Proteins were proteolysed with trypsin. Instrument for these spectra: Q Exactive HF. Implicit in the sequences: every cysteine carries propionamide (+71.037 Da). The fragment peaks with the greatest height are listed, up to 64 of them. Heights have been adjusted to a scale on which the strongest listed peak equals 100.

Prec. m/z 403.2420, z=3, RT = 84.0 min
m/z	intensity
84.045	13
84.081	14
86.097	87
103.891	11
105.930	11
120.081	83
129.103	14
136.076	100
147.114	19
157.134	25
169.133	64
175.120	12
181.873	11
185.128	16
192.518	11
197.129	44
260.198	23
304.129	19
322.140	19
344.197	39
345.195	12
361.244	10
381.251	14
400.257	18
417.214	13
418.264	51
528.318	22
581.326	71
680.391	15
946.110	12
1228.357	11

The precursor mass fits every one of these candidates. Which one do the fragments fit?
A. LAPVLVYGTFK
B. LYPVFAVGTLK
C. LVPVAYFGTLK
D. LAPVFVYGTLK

The answer is D, LAPVFVYGTLK. Matches among the b and y ions: 3 for A, 4 for B, 4 for C and 9 for D.

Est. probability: 99%
Annotated peaks:
84.081,imm. K-NH3
86.097,imm. L/I
120.081,imm. F
129.103,y1-H2O
136.076,imm. Y
147.114,y1
157.134,a2
169.133,internal PV-CO
185.128,b2
197.129,internal PV
260.198,y2
304.129,internal YGT-H2O
322.140,internal YGT
344.197,internal PVF
361.244,y3
381.251,b4
400.257,y4-H2O
418.264,y4
528.318,b5
581.326,y5
680.391,y6